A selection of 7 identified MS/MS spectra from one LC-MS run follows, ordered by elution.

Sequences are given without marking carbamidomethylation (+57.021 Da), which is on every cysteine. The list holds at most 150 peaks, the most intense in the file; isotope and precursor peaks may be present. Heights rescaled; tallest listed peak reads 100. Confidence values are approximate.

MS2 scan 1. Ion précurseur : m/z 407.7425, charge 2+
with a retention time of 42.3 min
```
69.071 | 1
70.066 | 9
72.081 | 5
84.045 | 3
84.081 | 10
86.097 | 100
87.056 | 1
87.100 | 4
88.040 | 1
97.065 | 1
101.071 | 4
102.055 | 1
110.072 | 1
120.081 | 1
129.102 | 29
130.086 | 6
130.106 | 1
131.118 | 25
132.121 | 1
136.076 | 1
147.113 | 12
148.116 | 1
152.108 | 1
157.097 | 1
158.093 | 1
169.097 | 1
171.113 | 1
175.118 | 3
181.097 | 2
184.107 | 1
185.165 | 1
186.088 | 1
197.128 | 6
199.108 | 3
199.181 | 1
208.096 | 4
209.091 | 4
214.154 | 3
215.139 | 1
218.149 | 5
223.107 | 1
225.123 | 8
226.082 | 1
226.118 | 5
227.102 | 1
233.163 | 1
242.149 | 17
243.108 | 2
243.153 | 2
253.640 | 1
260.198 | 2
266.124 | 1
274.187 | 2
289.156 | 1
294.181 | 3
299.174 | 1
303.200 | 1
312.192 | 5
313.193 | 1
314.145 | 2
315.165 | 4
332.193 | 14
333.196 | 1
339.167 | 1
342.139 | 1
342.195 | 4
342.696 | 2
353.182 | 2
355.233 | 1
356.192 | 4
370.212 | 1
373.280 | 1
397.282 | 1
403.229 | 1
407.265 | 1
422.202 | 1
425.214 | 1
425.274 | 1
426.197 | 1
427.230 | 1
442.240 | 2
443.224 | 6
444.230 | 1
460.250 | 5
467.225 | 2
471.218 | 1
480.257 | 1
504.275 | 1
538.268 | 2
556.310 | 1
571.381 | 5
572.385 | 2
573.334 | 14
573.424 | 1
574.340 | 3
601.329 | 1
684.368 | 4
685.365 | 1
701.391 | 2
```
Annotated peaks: 84.045: immonium Q-17, 84.081: immonium K-17, 86.097: immonium L/I, 87.056: immonium N, 87.100: immonium L/I isotope, 101.071: immonium Q, 129.102: y1-18, 130.086: y1-17, 130.106: y1-18 isotope, 147.113: y1, 148.116: y1 isotope, 158.093: int(NA-28), 186.088: int(NA), 214.154: a2, 218.149: y2, 225.123: b2-17, 242.149: b2, 243.108: int(QN), 243.153: b2 isotope, 314.145: int(QNA), 315.165: y3-17, 332.193: y3, 333.196: y3 isotope, 355.233: b3, 356.192: int(LQN), 427.230: int(LQNA), 442.240: y4-18, 443.224: y4-17, 444.230: y4-17 isotope, 460.250: y4, 556.310: y5-17, 573.334: y5, 574.340: y5 isotope, 684.368: y6-17, 685.365: y6-17 isotope, 701.391: y6
Likeliest peptide: LQLQNAK, probability 99%

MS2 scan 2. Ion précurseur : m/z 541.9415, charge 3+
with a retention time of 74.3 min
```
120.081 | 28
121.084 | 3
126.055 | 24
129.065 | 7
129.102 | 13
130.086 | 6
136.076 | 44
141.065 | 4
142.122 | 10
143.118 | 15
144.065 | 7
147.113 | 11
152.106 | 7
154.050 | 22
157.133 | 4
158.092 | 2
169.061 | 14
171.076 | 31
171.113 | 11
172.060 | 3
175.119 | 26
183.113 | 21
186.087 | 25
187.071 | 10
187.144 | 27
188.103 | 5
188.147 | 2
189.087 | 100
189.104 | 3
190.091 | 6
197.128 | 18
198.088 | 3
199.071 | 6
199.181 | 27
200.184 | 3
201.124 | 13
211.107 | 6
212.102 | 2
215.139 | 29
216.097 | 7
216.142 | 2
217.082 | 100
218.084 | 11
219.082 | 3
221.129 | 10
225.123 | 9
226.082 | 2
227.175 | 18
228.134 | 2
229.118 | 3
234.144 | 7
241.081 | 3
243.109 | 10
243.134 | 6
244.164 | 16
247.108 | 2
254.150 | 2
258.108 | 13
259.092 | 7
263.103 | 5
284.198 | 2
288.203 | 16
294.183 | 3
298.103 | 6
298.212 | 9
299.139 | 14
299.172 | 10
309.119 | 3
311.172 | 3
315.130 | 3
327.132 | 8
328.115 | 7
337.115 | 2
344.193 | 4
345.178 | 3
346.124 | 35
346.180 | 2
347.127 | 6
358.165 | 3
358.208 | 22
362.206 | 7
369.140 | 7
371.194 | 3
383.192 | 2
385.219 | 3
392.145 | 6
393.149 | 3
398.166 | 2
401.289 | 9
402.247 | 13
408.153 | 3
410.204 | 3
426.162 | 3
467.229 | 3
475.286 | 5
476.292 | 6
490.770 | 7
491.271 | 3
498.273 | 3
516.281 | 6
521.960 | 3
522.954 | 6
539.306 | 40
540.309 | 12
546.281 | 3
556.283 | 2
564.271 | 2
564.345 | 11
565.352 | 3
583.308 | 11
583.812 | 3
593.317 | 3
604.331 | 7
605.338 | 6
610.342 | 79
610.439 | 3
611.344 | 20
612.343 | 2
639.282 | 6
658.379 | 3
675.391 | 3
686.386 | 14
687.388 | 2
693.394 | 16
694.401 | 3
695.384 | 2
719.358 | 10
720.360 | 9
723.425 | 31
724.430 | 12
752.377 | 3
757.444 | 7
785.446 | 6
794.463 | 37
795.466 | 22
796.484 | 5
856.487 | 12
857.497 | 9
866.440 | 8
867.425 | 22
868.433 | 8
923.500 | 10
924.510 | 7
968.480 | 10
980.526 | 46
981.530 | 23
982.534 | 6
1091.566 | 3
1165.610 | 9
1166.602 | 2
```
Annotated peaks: 143.118: int(LG-28), 158.092: y1-17, 169.061: int(GE-18), 171.113: int(LG), 175.119: y1, 186.087: int(GQ), 187.071: int(GE), 189.087: a2, 190.091: a2 isotope, 199.071: b2-18, 217.082: b2, 218.084: b2 isotope, 225.123: int(EL-18), 228.134: int(NL), 241.081: int(EE-18), 243.109: int(GQG), 243.134: int(EL), 258.108: int(GEA), 259.092: int(EE), 288.203: y2, 299.172: int(LGQ), 315.130: int(QGE), 328.115: b3-18, 346.124: b3, 347.127: b3 isotope, 371.194: int(GEAI), 385.219: y3-17, 402.247: y3, 490.770: y9^2+, 491.271: y9^2+ isotope, 539.306: y4, 540.309: y4 isotope, 546.281: y10-17^2+, 583.308: y11^2+, 583.812: y11^2+ isotope, 593.317: y5-17, 610.342: y5, 611.344: y5 isotope, 612.343: y5 2nd isotope, 723.425: y6, 724.430: y6 isotope, 794.463: y7, 795.466: y7 isotope, 923.500: y8, 924.510: y8 isotope, 980.526: y9, 981.530: y9 isotope, 982.534: y9 2nd isotope, 1091.566: y10-17, 1165.610: y11
Likeliest peptide: SEELGQGEAIAHNLR, probability 99%
Likely interfering peptide: LTFDEIQSK [z=2] - 147.113: y1, 215.139: b2, 234.144: y2, 362.206: b3, 475.286: y4, 604.331: y5, 719.358: b6

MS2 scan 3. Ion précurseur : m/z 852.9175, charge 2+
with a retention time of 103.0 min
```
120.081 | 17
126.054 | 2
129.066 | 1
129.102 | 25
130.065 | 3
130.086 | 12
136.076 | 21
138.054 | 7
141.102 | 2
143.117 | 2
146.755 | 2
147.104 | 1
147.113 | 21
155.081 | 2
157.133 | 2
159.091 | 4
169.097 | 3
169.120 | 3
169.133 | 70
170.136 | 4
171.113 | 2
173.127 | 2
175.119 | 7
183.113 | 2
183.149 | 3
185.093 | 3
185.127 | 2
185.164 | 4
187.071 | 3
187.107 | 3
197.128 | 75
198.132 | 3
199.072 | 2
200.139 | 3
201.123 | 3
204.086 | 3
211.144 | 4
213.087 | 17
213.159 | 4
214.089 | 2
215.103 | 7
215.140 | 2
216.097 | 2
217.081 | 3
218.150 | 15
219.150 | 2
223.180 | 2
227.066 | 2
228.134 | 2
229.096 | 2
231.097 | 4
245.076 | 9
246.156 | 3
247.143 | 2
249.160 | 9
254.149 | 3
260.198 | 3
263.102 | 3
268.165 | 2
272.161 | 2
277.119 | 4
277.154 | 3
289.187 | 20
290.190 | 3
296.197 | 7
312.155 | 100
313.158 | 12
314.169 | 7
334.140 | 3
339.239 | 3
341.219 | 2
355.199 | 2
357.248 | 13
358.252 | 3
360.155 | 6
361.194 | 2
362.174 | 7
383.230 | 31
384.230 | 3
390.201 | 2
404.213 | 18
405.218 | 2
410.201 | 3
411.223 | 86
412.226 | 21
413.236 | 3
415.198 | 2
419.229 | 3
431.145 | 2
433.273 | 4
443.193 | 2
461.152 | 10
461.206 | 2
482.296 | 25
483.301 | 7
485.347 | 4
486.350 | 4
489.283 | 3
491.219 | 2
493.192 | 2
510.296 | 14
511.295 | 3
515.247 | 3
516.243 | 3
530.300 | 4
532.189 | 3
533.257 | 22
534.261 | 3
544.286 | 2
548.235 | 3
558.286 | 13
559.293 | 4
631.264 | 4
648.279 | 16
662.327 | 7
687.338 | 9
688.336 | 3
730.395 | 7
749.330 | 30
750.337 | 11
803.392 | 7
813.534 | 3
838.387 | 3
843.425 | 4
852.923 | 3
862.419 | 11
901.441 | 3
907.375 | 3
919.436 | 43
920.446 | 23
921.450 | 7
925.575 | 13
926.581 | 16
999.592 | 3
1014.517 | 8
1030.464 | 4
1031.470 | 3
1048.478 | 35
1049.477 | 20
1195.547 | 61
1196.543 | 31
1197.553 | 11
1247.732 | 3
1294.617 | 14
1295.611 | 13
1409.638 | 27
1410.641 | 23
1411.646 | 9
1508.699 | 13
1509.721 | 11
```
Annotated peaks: 120.081: immonium F, 129.102: y1-18, 130.086: y1-17, 143.117: int(GI-28), 147.113: y1, 169.133: a2, 170.136: a2 isotope, 171.113: int(GI), 187.071: int(EG), 187.107: int(VD-28), 197.128: b2, 198.132: b2 isotope, 199.072: int(TD-18), 200.139: y2-18, 201.123: y2-17, 215.103: int(VD), 215.140: int(IT), 217.081: int(TD), 218.150: y2, 219.150: int(VF-28), 227.066: int(DE-18), 245.076: int(DE), 247.143: int(VF), 272.161: y3-17, 277.119: int(FE), 289.187: y3, 290.190: y3 isotope, 296.197: b3, 312.155: int(PVD), 313.158: int(PVD) isotope, 314.169: int(VDV), 334.140: int(FEG), 362.174: int(DVF), 383.230: a4, 384.230: a4 isotope, 404.213: y4, 405.218: y4 isotope, 411.223: b4, 412.226: b4 isotope, 461.152: int(TDED), 482.296: a5, 483.301: a5 isotope, 510.296: b5, 511.295: b5 isotope, 515.247: y5-18, 533.257: y5, 534.261: y5 isotope, 648.279: y6, 687.338: int(PVDVFE), 688.336: int(PVDVFE) isotope, 749.330: y7, 750.337: y7 isotope, 803.392: y15^2+, 843.425: b8, 852.923: p^2+, 862.419: y8, 919.436: y9, 920.446: y9 isotope, 921.450: y9 2nd isotope, 1030.464: y10-18, 1031.470: y10-18 isotope, 1048.478: y10, 1049.477: y10 isotope, 1195.547: y11, 1196.543: y11 isotope, 1197.553: y11 2nd isotope, 1294.617: y12, 1295.611: y12 isotope, 1409.638: y13, 1410.641: y13 isotope, 1411.646: y13 2nd isotope, 1508.699: y14
Likeliest peptide: VPVDVFEGITDEDAAK, probability 99%

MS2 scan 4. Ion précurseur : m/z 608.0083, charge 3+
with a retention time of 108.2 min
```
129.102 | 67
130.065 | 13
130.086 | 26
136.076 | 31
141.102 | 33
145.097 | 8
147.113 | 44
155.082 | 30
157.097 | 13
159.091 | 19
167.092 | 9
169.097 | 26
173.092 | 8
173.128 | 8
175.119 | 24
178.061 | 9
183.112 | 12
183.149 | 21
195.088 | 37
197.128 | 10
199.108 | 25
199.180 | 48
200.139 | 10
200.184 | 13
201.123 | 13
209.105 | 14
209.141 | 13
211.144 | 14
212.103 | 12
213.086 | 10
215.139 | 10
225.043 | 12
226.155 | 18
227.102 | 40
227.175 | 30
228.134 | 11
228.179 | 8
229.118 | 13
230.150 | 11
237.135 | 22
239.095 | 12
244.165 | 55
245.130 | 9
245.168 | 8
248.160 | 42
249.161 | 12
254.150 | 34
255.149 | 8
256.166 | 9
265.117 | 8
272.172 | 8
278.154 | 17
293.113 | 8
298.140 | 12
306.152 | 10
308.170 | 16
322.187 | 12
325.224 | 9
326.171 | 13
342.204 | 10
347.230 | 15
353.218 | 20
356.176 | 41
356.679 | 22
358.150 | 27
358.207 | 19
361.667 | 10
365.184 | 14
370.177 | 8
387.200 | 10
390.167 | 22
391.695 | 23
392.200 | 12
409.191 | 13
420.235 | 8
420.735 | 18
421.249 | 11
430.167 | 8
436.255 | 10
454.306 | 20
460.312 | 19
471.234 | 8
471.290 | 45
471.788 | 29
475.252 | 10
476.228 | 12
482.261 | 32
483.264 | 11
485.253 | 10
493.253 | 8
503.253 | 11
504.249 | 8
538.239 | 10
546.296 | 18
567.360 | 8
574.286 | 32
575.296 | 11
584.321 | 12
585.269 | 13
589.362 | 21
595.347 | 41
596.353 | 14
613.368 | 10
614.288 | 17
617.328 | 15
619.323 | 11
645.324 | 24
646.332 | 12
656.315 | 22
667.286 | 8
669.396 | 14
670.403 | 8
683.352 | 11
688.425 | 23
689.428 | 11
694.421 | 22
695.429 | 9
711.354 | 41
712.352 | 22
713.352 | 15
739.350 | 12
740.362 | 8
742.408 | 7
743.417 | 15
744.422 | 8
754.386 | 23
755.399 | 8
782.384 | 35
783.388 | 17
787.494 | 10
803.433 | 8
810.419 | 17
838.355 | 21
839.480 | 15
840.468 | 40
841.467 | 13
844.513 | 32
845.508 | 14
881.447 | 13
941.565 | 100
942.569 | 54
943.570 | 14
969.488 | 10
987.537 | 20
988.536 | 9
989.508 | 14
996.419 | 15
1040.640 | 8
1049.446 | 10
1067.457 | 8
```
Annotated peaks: 129.102: y1-18, 130.086: y1-17, 136.076: immonium Y, 141.102: a2, 147.113: y1, 169.097: b2, 230.150: y2-18, 248.160: y2, 254.150: int(VPG), 256.166: int(GVV), 298.140: b3, 308.170: int(AHV), 322.187: int(LAH), 342.204: int(VEL), 347.230: y3, 353.218: int(VPGV), 390.167: int(PEY), 391.695: b7^2+, 392.200: b7^2+ isotope, 460.312: y4, 471.290: y9^2+, 471.788: y9^2+ isotope, 482.261: int(PGVVE), 483.264: int(PGVVE) isotope, 485.253: int(YLAH), 503.253: int(PEYL), 546.296: a5, 574.286: b5, 589.362: y5, 595.347: int(PGVVEL), 596.353: int(PGVVEL) isotope, 617.328: a6, 645.324: b6, 646.332: b6 isotope, 688.425: y6, 689.428: y6 isotope, 754.386: a7, 782.384: b7, 783.388: b7 isotope, 787.494: y7, 844.513: y8, 881.447: b8, 941.565: y9, 942.569: y9 isotope, 943.570: y9 2nd isotope, 1040.640: y10
Likeliest peptide: APEYLAHVPGVVELVTK, probability 99%

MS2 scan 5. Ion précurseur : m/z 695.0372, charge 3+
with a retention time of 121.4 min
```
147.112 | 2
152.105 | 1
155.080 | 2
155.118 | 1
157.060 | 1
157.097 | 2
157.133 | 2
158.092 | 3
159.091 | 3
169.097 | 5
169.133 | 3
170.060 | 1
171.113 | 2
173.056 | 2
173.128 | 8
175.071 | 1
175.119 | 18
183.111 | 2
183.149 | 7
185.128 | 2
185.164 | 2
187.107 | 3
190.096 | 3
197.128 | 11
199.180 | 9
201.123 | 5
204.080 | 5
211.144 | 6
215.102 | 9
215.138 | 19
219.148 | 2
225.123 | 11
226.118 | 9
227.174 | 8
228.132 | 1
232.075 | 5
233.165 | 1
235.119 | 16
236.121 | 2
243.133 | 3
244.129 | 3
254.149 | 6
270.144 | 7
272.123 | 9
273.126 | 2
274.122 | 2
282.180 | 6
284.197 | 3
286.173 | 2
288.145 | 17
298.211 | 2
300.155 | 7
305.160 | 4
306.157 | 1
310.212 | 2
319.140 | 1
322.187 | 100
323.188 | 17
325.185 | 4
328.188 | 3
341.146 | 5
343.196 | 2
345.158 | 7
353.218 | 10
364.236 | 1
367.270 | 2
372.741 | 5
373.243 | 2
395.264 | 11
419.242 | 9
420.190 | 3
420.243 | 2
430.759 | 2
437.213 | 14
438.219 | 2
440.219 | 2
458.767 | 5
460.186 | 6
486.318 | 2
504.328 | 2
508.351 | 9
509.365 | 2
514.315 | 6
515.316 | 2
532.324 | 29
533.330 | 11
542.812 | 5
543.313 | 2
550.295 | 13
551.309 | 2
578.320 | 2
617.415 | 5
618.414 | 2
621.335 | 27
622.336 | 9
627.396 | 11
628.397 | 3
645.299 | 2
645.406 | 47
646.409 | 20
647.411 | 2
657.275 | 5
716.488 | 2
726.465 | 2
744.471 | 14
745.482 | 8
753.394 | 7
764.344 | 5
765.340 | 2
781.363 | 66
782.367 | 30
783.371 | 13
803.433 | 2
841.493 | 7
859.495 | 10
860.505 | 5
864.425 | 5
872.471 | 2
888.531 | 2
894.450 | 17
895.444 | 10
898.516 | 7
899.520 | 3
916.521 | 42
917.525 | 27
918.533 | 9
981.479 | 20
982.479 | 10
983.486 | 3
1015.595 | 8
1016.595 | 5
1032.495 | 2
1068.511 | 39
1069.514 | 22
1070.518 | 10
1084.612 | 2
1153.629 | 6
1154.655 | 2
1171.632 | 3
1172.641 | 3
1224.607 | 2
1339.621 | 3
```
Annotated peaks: 157.060: int(SS-18), 157.097: int(GV), 157.133: int(AL-28), 158.092: y1-17, 169.097: int(PA), 173.056: int(DG), 173.128: int(SI-28), 175.071: int(SS), 175.119: y1, 183.111: int(SI-18), 185.128: int(AL), 187.107: int(VS), 199.180: int(LL-28), 201.123: int(SI), 204.080: int(CA-28), 215.102: int(VD), 226.118: int(GVS-18), 227.174: int(LL), 232.075: int(CA), 235.119: b2, 236.121: b2 isotope, 244.129: int(GVS), 272.123: int(VDG), 273.126: int(VDG) isotope, 274.122: int(IC), 282.180: int(PAL), 288.145: b3-18, 298.211: int(ALL), 300.155: int(ALD), 305.160: y2-17, 306.157: b3, 322.187: y2, 323.188: y2 isotope, 328.188: int(IVD), 345.158: int(ICA), 372.741: b7^2+, 373.243: b7^2+ isotope, 395.264: int(PALL), 419.242: b4, 420.190: y3-17, 420.243: b4 isotope, 437.213: y3, 438.219: y3 isotope, 458.767: b9^2+, 460.186: int(CALD), 504.328: a5, 508.351: int(PALLI), 514.315: b5-18, 515.316: b5-18 isotope, 532.324: b5, 533.330: b5 isotope, 542.812: b11-18^2+, 543.313: b11-18^2+ isotope, 550.295: y4, 617.415: a6, 618.414: a6 isotope, 621.335: y5, 622.336: y5 isotope, 627.396: b6-18, 628.397: b6-18 isotope, 645.406: b6, 646.409: b6 isotope, 647.411: b6 2nd isotope, 726.465: b7-18, 744.471: b7, 764.344: y6-17, 781.363: y6, 782.367: y6 isotope, 783.371: y6 2nd isotope, 841.493: b8-18, 859.495: b8, 860.505: b8 isotope, 888.531: a9, 894.450: y7, 898.516: b9-18, 899.520: b9-18 isotope, 916.521: b9, 917.525: b9 isotope, 918.533: b9 2nd isotope, 981.479: y8, 982.479: y8 isotope, 983.486: y8 2nd isotope, 1015.595: b10, 1016.595: b10 isotope, 1068.511: y9, 1069.514: y9 isotope, 1070.518: y9 2nd isotope, 1084.612: b11-18, 1171.632: b12-18, 1172.641: b12-18 isotope, 1224.607: y11, 1339.621: y12
Likeliest peptide: HPALLIVDGVSSICALDFR, probability 99%

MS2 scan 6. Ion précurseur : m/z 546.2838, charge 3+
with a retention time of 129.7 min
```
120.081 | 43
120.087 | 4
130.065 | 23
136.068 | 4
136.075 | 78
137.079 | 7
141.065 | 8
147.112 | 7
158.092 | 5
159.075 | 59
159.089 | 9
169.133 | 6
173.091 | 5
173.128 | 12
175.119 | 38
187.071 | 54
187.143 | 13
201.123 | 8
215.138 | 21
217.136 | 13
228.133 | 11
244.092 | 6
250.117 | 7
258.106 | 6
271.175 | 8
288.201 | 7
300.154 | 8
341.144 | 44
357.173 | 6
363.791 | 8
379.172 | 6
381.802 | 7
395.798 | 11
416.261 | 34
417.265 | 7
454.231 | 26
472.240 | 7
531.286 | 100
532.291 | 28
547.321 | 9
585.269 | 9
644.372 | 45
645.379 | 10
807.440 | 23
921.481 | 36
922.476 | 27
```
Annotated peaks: 136.075: immonium Y, 137.079: immonium Y isotope, 158.092: y1-17, 159.075: a2, 173.091: int(AT), 175.119: y1, 187.071: b2, 187.143: int(TI-28), 215.138: int(TI), 228.133: int(IN), 244.092: int(DQ), 258.106: b3, 271.175: y2-17, 288.201: y2, 341.144: b4-18, 357.173: int(IDQ), 416.261: y3, 417.265: y3 isotope, 454.231: b5-18, 472.240: b5, 531.286: y4, 532.291: y4 isotope, 585.269: b6-18, 644.372: y5, 645.379: y5 isotope, 807.440: y6, 921.481: y7, 922.476: y7 isotope
Likeliest peptide: DAATIMINYIDQIR, probability 99%

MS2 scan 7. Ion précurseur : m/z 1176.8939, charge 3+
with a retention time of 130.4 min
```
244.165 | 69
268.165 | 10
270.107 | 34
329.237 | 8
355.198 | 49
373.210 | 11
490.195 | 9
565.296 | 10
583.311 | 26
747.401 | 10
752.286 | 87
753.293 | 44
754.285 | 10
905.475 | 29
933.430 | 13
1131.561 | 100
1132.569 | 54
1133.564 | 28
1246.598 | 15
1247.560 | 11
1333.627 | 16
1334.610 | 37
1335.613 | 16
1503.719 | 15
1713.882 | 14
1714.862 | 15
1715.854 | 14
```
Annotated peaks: 244.165: y2, 268.165: int(LPG), 270.107: int(PGD), 355.198: y3-18, 373.210: y3, 490.195: int(PGDYG), 583.311: int(PLGLSD), 747.401: y7, 905.475: y9, 933.430: b9-18, 1131.561: y11, 1132.569: y11 isotope, 1133.564: y11 2nd isotope, 1246.598: y12, 1333.627: b13, 1503.719: y15, 1713.882: y17
Likeliest peptide: QSLSYLDGSLPGDYGFDPLGLSDPEGTGGFIEPK, probability 90%

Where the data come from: Species: Glycine max. Experimental condition: material: leaf; setting: growth chamber, vermiculite; time: 28 days after planting. The protease used was trypsin. Instrument: Q Exactive HF.